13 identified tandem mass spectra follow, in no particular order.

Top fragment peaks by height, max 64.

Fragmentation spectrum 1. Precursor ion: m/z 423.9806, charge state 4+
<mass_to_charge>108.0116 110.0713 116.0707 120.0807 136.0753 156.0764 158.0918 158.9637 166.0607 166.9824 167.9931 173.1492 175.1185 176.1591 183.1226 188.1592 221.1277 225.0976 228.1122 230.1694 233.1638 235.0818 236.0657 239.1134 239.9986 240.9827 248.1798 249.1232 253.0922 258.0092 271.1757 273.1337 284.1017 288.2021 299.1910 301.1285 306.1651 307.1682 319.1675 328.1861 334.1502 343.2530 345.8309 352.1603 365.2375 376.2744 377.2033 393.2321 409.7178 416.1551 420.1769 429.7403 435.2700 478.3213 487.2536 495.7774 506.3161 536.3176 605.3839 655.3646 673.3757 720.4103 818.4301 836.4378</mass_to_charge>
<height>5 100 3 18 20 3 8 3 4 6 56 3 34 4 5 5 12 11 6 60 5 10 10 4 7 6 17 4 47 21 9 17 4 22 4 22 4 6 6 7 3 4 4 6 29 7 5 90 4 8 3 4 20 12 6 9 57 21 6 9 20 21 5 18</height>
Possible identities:
- (tmt)-YLVDHYHTFLR: 99%
Elemental formula: C78[13C]4H118N19[15N]O19
Matched intensity: 75%
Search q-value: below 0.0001
Protein: Transmembrane protein 254 (Tmem254, P0DN89)
Precursor neutral mass: 1691.893 Da
Fragment ions:
immonium H	110.0713
b_1	393.2321
whole tag	230.1694
b_2	506.3161
int(DH)	253.0922
y_1	175.1185
a_1	365.2375
int(HY)	301.1285
y_2	288.2021
y_4	536.3176
b_4	720.4103
y_3	435.2700
y_5	673.3757
immonium Y	136.0753
y_6	836.4378
immonium F	120.0807
int(HY-CO)	273.1337
int(TF-CO)	221.1277
a_2	478.3213
int(DH-CO)	225.0976
y_5-H2O	655.3646
y_2-NH3	271.1757
int(DHY)	416.1551
y_1-NH3	158.0918
y_5-H2O^2	328.1861
b_3	605.3839
int(VDH)	352.1603
y_7^2	487.2536
y_6-H2O	818.4301
int(TF)	249.1232
int(HT)	239.1134
y_6-H2O^2	409.7178

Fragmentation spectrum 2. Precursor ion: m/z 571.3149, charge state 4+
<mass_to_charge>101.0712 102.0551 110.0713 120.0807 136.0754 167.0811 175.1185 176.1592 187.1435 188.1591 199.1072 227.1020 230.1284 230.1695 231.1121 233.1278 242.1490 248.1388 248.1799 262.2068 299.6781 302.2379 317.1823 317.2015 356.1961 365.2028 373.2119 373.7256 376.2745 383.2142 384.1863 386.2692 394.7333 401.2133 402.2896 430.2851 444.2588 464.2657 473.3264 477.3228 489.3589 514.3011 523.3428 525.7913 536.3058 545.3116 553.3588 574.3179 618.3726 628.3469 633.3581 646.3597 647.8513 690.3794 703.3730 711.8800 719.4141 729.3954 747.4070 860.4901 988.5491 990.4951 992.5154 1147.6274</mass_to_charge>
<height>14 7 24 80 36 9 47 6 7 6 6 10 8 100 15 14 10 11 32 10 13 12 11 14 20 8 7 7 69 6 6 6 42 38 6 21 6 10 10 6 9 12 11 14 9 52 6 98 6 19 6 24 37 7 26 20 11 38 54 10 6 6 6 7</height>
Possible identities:
- (tmt)-SLDTTLQFPYK(tmt)EPER: 99%
Elemental formula: C98[13C]8H166N22[15N]2O31
Matched intensity: 65%
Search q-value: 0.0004
Protein: Proto-oncogene vav (Vav1, P27870)
Precursor neutral mass: 2281.230 Da
Fragment ions:
whole tag	230.1695
y_7^2	574.3179
immonium F	120.0807
b_5	747.4070
b_3	545.3116
y_1	175.1185
y_3	401.2133
b_5-H2O	729.3954
y_8^2	647.8513
immonium Y	136.0754
y_9-NH3^2	703.3730
b_4	646.3597
b_2	430.2851
y_9^2	711.8800
b_4-H2O	628.3469
b_1	317.2015
immonium Q	101.0712
y_6^2	525.7913
a_5	719.4141
int(EP)	227.1020
b_6	860.4901
int(LQ)	242.1490
y_7	1147.6274
immonium E	102.0551
b_7	988.5491
a_2	402.2896
y_3-NH3	384.1863
int(EP-CO)	199.1072
y_7^3	383.2142
y_5^2	444.2588

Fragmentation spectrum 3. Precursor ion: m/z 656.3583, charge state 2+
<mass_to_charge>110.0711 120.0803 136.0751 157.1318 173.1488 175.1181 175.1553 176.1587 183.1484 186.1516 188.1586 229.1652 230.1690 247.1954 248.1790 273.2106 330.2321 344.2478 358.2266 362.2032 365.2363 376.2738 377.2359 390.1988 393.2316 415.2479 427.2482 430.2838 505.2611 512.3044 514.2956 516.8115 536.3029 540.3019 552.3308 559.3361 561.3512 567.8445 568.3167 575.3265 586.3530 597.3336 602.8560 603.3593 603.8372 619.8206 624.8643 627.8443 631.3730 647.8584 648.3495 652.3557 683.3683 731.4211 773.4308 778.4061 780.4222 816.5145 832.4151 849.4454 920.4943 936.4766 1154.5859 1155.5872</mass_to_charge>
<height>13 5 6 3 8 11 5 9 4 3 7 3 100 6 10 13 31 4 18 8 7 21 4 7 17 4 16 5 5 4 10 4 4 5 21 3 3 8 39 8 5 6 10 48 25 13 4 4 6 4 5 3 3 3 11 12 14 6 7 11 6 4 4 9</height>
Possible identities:
- (tmt)-FHHFPIER: 85%
Elemental formula: C60[13C]4H91N16[15N]O13
Matched intensity: 23%
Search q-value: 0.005
Protein: Tyrosine-protein kinase ZAP-70 (Zap70, P43404)
Precursor neutral mass: 1310.702 Da
Fragment ions:
whole tag	230.1690
b_4-H2O	780.4222
immonium H	110.0711
y_1	175.1181
b_2	514.2956
immonium F	120.0803
b_1	377.2359
parent-NH3^2	647.8584

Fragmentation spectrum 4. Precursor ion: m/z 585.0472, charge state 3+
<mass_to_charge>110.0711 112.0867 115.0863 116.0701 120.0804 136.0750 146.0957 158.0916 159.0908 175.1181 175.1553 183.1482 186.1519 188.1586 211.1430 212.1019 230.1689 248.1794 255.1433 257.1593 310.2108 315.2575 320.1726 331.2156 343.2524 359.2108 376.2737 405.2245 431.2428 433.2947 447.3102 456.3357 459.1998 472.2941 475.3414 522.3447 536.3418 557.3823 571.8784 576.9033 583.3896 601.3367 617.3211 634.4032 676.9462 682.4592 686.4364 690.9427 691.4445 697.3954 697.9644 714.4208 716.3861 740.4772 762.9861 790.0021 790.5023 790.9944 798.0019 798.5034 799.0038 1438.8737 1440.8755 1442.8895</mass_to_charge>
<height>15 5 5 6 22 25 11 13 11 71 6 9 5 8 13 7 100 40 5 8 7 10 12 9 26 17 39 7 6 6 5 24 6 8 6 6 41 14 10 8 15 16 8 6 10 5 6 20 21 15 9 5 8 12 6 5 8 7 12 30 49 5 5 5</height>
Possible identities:
- (tmt)-ELELK(tmt)VPLVVR: 99%
Elemental formula: C76[13C]8H147N17[15N]2O20
Matched intensity: 42%
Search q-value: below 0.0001
Protein: Succinate--CoA ligase [GDP-forming] subunit beta, mitochondrial (Suclg2, Q9Z2I8)
Precursor neutral mass: 1752.120 Da
Fragment ions:
whole tag	230.1689
y_1	175.1181
b_5^2	536.3418
b_8^2 iso1	691.4445
b_8^2	690.9427
b_1	359.2108
b_3	601.3367
y_5	583.3896
y_1-NH3	158.0916
b_9^2	740.4772
y_10^2	697.9644
a_1	331.2156
b_2	472.2941
y_2-NH3	257.1593
y_8^2	576.9033
int(VPL)	310.2108
b_7^2	634.4032
immonium R-NH3	112.0867
y_6	682.4592
b_4	714.4208

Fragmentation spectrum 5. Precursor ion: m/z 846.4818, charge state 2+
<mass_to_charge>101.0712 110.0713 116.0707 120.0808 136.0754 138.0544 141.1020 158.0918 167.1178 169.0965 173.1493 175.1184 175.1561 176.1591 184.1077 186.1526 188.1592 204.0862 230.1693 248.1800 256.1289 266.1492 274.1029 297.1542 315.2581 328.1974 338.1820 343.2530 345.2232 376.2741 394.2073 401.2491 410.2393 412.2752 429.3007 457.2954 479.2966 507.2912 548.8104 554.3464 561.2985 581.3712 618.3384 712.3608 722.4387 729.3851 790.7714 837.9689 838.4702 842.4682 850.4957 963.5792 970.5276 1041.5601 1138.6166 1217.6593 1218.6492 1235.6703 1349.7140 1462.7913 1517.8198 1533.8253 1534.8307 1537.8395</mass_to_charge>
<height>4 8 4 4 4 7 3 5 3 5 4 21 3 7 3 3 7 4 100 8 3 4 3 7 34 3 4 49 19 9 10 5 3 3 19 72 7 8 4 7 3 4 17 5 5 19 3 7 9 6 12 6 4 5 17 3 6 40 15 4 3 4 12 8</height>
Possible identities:
- (tmt)-LNPPAQLPASEGLR: 99%
Elemental formula: C72[13C]4H127N20[15N]O22
Matched intensity: 80%
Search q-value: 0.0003
Protein: Microtubule-associated protein 1S (Map1s, Q8C052)
Precursor neutral mass: 1690.949 Da
Fragment ions:
whole tag	230.1693
b_2	457.2954
b_1	343.2530
y_12	1235.6703
a_1	315.2581
y_1	175.1184
y_7	729.3851
a_2	429.3007
y_3	345.2232
y_12^2	618.3384
y_11	1138.6166
y_13	1349.7140
b_6	850.4957
int(PPAQ)	394.2073
parent-NH3^2 iso1	838.4702
int(PPAQL)	507.2912
int(PAQ)	297.1542
b_3	554.3464
parent-NH3^2	837.9689
y_8	842.4682
b_7	963.5792
y_12-NH3	1218.6492
y_7-NH3	712.3608
y_1-NH3	158.0918
b_5	722.4387
int(PA)	169.0965
y_10	1041.5601
y_9	970.5276
int(PPA)	266.1492
immonium Q	101.0712
y_12-H2O	1217.6593
int(PAS)	256.1289
y_3-NH3	328.1974
y_5	561.2985
int(PAQL)	410.2393
int(SEG)	274.1029
int(PA-CO)	141.1020

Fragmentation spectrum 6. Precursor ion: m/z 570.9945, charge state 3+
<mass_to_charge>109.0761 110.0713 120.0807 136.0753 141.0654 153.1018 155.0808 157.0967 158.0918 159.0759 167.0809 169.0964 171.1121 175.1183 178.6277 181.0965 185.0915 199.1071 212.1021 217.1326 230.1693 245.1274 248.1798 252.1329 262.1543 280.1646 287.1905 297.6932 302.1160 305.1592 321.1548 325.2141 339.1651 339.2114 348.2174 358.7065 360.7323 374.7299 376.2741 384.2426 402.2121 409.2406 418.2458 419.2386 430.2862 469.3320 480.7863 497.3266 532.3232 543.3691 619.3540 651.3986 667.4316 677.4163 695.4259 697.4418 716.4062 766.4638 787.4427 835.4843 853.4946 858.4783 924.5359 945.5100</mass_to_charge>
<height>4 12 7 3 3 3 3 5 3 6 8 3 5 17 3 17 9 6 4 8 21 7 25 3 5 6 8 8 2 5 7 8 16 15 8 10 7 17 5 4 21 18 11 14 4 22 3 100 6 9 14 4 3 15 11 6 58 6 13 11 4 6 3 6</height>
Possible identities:
- (tmt)-GPLPTASAAPSLPFR: 99%
Elemental formula: C76[13C]4H128N19[15N]O21
Matched intensity: 71%
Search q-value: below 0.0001
Protein: C3H1-type domain-containing protein (Zc3h7a, Q3UBH9)
Precursor neutral mass: 1709.962 Da
Fragment ions:
b_3	497.3266
y_6	716.4062
a_3	469.3320
y_3-NH3	402.2121
whole tag	230.1693
int(PLPT)	409.2406
y_1	175.1183
int(PT-H2O)	181.0965
b_5-H2O	677.4163
y_3	419.2386
y_5	619.3540
y_7	787.4427
b_7-H2O	835.4843
b_5	695.4259
y_6^2	358.7065
int(PS)	185.0915
b_1	287.1905
int(PF-CO)	217.1326
int(PS-H2O)	167.0809
immonium F	120.0807
int(PF)	245.1274
y_9	945.5100
b_6	766.4638
y_4	532.3232
int(PT)	199.1071
int(AS)	159.0759
y_8	858.4783
int(PT-CO)	171.1121
y_2-NH3	305.1592
int(PS-CO)	157.0967
b_7	853.4946
b_2	384.2426
y_1-NH3	158.0918
int(AS-H2O)	141.0654
a_5	667.4316
int(AP)	169.0964
b_8	924.5359

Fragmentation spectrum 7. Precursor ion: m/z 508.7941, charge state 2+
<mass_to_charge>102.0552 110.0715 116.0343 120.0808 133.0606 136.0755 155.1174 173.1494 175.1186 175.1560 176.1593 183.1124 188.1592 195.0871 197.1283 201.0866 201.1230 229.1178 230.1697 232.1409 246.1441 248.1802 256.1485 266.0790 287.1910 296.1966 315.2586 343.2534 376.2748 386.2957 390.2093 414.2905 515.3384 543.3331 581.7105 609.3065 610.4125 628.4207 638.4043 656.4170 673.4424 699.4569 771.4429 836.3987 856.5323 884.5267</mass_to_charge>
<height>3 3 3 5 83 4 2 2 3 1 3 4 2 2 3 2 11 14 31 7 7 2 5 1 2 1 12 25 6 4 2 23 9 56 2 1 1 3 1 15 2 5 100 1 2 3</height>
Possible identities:
- (tmt)-LAELDLN: 98%
Elemental formula: C42[13C]4H78N9[15N]O15
Matched intensity: 83%
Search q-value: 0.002
Protein: CTP synthase 2 (Ctps2, P70303)
Precursor neutral mass: 1015.574 Da
Fragment ions:
b_5	771.4429
y_1	133.0606
b_3	543.3331
whole tag	230.1697
b_1	343.2534
b_2	414.2905
b_4	656.4170
y_2-NH3	229.1178
a_1	315.2586
a_3	515.3384
y_2	246.1441
a_2	386.2957
b_6	884.5267
y_1-NH3	116.0343
immonium E	102.0552
a_4	628.4207
a_6	856.5323
int(AE)	201.0866
b_4-H2O	638.4043

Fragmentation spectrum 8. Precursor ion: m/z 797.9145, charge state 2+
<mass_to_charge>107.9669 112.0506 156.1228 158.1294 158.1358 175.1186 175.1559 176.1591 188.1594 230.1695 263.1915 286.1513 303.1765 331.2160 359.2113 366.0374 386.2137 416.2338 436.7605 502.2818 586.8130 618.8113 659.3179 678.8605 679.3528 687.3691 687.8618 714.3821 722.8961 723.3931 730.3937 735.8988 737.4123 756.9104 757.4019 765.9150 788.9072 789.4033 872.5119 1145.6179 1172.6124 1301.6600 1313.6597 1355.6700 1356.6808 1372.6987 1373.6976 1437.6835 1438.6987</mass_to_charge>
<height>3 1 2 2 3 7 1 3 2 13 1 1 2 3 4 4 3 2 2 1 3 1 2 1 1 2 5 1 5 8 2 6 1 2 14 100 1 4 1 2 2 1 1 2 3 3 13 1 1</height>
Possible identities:
- (tmt)-EGNEK(tmt)EM(ox)QR: 90%
Elemental formula: C59[13C]8H113N17[15N]2O23S
Matched intensity: 61%
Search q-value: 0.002
Protein: Phosphatidylinositol 3-kinase regulatory subunit beta (Pik3r2, O08908)
Precursor neutral mass: 1593.814 Da
Fragment ions:
parent-CH4SO^2	765.9150
whole tag	230.1695
y_1	175.1186
parent-NH3^2	789.4033
b_1	359.2113
y_3-CH4SO	386.2137
y_8-CH4SO^2	586.8130
a_1	331.2160
y_2	303.1765
y_8-CH4SO	1172.6124
b_4	659.3179
b_6	1145.6179
b_2	416.2338
parent-H2O^2	788.9072
a_3	502.2818
y_5-CH4SO	872.5119
y_2-NH3	286.1513
y_8^2	618.8113

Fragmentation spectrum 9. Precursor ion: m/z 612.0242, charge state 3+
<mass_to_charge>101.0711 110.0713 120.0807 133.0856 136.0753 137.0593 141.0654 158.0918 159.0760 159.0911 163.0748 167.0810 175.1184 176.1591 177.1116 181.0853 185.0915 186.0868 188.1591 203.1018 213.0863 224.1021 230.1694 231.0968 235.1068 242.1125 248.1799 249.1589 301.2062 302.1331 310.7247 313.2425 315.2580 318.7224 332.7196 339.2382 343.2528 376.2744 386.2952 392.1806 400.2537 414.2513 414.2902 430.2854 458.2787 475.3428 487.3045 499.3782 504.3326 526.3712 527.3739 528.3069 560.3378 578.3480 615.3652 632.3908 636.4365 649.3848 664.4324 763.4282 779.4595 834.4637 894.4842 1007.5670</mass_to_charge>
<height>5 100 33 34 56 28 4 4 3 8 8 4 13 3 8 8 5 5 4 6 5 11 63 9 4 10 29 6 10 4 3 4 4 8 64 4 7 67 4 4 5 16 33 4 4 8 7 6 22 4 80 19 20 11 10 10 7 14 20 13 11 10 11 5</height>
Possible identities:
- (tmt)-ALLHYLDFQQK(tmt): 99%
Elemental formula: C81[13C]8H138N18[15N]2O21
Matched intensity: 66%
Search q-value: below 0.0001
Protein: Probable ATP-dependent RNA helicase DHX34 (Dhx34, Q9DBV3)
Precursor neutral mass: 1833.051 Da
Fragment ions:
immonium H	110.0713
b_3	527.3739
y_1	376.2744
b_4^2	332.7196
whole tag	230.1694
immonium Y	136.0753
immonium F	120.0807
b_2	414.2902
y_2	504.3326
b_4	664.4324
b_7^2	528.3069
b_5^2	414.2513
y_5	894.4842
y_4	779.4595
b_1	301.2062
y_3-NH3	615.3652
y_3	632.3908
y_2-NH3	487.3045
a_4	636.4365
a_3	499.3782
y_6	1007.5670
immonium Q	101.0711
int(YLD)	392.1806
a_2	386.2952

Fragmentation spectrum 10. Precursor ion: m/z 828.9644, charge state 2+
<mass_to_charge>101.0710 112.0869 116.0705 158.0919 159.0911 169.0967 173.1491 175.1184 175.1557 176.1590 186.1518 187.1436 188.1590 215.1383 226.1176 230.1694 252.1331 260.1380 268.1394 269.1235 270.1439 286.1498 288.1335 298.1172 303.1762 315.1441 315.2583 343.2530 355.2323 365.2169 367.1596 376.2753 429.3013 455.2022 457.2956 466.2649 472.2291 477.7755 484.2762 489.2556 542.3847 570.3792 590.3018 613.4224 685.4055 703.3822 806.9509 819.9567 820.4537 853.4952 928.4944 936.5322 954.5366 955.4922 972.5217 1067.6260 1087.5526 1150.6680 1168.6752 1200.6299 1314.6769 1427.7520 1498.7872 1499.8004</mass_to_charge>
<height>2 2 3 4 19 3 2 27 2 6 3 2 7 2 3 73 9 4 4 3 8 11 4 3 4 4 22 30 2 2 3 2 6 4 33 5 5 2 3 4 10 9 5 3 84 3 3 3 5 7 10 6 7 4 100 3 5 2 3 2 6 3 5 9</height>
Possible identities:
- (tmt)-LNIDPATITWQR: 99%
Elemental formula: C72[13C]4H122N19[15N]O21
Matched intensity: 86%
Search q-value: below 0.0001
Protein: Monofunctional C1-tetrahydrofolate synthase, mitochondrial (Mthfd1l, Q3V3R1)
Precursor neutral mass: 1655.914 Da
Fragment ions:
y_8	972.5217
b_4	685.4055
whole tag	230.1694
b_2	457.2956
b_1	343.2530
y_1	175.1184
a_1	315.2583
immonium W	159.0911
y_2-NH3	286.1498
a_3	542.3847
b_3	570.3792
int(PAT-H2O)	252.1331
int(PAT)	270.1439
b_7	954.5366
b_6	853.4952
b_7-H2O	936.5322
y_11	1314.6769
a_2	429.3013
parent-NH3^2	820.4537
y_3-NH3	472.2291
y_9	1087.5526
y_4	590.3018
y_2	303.1762
int(TW)	288.1335
y_3	489.2556
y_8-NH3	955.4922
int(WQ)	315.1441
y_1-NH3	158.0919
int(TW-CO)	260.1380
b_8	1067.6260
b_9	1168.6752
int(PA)	169.0967
int(PATIT)	484.2762
parent-H2O^2	819.9567
y_5	703.3822
b_9-H2O	1150.6680
int(TI-CO)	187.1436
y_10	1200.6299
int(TI)	215.1383
immonium Q	101.0710
immonium R-NH3	112.0869

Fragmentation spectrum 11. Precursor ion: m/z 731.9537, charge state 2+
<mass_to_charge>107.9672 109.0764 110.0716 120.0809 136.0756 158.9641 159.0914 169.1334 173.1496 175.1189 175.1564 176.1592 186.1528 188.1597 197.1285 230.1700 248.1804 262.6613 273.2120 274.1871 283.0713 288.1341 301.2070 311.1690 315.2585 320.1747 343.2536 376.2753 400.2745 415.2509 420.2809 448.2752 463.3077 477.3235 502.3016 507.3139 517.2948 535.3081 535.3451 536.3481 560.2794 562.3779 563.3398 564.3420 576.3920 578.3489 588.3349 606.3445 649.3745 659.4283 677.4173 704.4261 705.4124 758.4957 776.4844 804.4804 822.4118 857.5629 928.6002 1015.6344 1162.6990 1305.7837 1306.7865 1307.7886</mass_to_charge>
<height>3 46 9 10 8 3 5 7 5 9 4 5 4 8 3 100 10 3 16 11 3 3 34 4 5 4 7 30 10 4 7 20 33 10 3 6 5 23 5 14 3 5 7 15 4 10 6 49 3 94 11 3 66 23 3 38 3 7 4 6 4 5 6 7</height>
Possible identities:
- (tmt)-AFSAVVPVSK(tmt): 99%
Elemental formula: C63[13C]8H117N13[15N]2O17
Matched intensity: 71%
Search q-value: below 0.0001
Protein: snRNA-activating protein complex subunit 1 (Snapc1, Q8K0S9)
Precursor neutral mass: 1461.893 Da
Fragment ions:
whole tag	230.1700
y_4	659.4283
b_5	705.4124
b_4	606.3445
b_6	804.4804
b_1	301.2070
y_2	463.3077
y_1	376.2753
y_5	758.4957
b_3	535.3081
b_2	448.2752
a_1	273.2120
a_5	677.4173
immonium F	120.0809
a_4	578.3489
int(VP-CO)	169.1334
y_6	857.5629
a_2	420.2809
a_3	507.3139
b_4-H2O	588.3349
y_8	1015.6344
y_3	562.3779
b_3-H2O	517.2948
y_7	928.6002
y_9	1162.6990
int(VP)	197.1285
a_6	776.4844

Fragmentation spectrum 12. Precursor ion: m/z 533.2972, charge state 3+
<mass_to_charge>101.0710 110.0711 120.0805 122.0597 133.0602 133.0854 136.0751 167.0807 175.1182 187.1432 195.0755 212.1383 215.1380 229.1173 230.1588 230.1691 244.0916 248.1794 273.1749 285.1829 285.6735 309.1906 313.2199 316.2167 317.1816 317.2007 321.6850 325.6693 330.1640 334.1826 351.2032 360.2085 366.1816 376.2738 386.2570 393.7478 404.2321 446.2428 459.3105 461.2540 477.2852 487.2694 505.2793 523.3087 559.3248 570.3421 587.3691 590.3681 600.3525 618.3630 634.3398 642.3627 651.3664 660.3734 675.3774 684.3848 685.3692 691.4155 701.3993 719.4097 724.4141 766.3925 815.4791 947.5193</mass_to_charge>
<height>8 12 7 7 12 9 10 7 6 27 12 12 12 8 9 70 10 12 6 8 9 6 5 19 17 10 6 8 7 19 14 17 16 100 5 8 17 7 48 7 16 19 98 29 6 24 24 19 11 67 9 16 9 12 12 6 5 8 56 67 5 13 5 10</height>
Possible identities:
- (tmt)-SSTITIDQM(ox)K(tmt): 99%
Elemental formula: C62[13C]8H122N14[15N]2O23S
Matched intensity: 67%
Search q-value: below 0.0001
Protein: Programmed cell death protein 4 (Pdcd4, Q61823)
Precursor neutral mass: 1596.870 Da
Fragment ions:
y_1	376.2738
b_3	505.2793
whole tag	230.1691
b_4	618.3630
b_5	719.4097
b_5-H2O	701.3993
y_2-CH4SO	459.3105
y_2	523.3087
int(TI-CO)	187.1432
y_3-CH4SO	587.3691
a_4	590.3681
b_3-H2O	487.2694
b_2	404.2321
a_3	477.2852
y_4	766.3925
int(TI)	215.1380
b_4-H2O	600.3525
b_1	317.2007
int(DQ)	244.0916
b_7	947.5193
y_3-NH3	634.3398
y_3	651.3664
immonium Q	101.0710
int(ID)	229.1173
a_5	691.4155
int(TID)	330.1640
y_5-CH4SO	815.4791

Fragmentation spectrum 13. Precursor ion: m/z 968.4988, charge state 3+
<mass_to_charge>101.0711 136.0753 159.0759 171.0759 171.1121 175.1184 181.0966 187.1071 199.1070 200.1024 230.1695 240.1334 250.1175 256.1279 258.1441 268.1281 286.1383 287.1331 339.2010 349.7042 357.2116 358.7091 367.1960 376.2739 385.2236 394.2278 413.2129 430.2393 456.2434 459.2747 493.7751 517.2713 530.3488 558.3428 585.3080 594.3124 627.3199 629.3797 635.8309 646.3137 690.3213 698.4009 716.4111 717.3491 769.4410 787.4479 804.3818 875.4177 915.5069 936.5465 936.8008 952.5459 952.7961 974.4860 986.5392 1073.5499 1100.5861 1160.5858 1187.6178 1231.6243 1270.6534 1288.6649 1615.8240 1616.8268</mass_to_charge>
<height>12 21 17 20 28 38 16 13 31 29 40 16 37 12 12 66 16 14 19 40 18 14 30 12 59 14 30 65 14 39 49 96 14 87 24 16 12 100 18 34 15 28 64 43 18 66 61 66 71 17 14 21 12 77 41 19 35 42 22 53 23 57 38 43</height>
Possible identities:
- (tmt)-GTAVASAQANSTPTSVASVVASAESPASR: 99%
Elemental formula: C117[13C]4H204N35[15N]O46
Matched intensity: 79%
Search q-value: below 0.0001
Protein: Transcriptional repressor p66 alpha (Gatad2a, Q8CHY6)
Precursor neutral mass: 2902.475 Da
Fragment ions:
b_5	629.3797
y_5	517.2713
b_4	558.3428
y_10	974.4860
b_8	915.5069
y_9	875.4177
int(STP-H2O)	268.1281
b_7	787.4479
y_4	430.2393
b_6	716.4111
y_8	804.3818
b_12	1288.6649
y_13	1231.6243
y_7	717.3491
y_17 iso1	1616.8268
y_12	1160.5858
b_9	986.5392
whole tag	230.1695
b_3	459.2747
y_17	1615.8240
y_1	175.1184
b_10	1100.5861
y_6	646.3137
int(TP)	199.1070
y_4-NH3	413.2129
int(AQ)	200.1024
int(AV)	171.1121
b_6-H2O	698.4009
b_12-H2O	1270.6534
b_11	1187.6178
y_11	1073.5499
b_7-H2O	769.4410
int(VASV)	357.2116
int(AS)	159.0759
int(VAS-H2O)	240.1334
int(STP)	286.1383
int(TP-H2O)	181.0966
int(PTSVA)	456.2434
a_4	530.3488
int(SAQ)	287.1331
int(SV)	187.1071
int(VAS)	258.1441
immonium Q	101.0711
int(SPA)	256.1279

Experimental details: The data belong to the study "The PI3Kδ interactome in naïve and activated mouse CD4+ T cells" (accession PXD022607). Species: Mus musculus. Conditions of this sample: material: CD4+ T cell blasts; extract: streptavidin affinity purification; mixed: p110δ-AviTag vs control pull-down, unstimulated vs TCR-stimulated. Proteins were digested with trypsin. Instrument: Q Exactive Plus; fragmentation: HCD.